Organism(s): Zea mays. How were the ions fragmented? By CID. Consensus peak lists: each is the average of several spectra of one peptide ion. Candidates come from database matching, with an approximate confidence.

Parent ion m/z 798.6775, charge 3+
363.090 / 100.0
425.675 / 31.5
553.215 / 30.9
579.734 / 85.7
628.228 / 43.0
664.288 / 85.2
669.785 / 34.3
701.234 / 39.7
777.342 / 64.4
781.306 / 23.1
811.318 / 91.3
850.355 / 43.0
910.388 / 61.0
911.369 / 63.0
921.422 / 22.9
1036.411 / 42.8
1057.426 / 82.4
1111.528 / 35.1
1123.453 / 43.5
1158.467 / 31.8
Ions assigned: b3+ at 363.090, y10++ at 579.734, y6+ at 664.288, parent-CH4SO+++ at 777.342, y7+ at 811.318, b8+ at 850.355, y8+ at 910.388, b10+ at 1036.411, y9+ at 1057.426, b11+ at 1123.453, y10+ at 1158.467
Rank 1: C[+57.0215]SDVSSTIDASLTM[+15.9949]VM[+15.9949]GDDMVK (prob. 0.85)
Chemical formula: C94H160N24O40S4; Protein: Glyceraldehyde-3-phosphate dehydrogenase A, chloroplastic (GAPA, P09315); Protein positions: 355-376; Organism: Zea mays; Order not fixed by the main ion series: C1-D3, V4-I8, D9-A10, G17-K22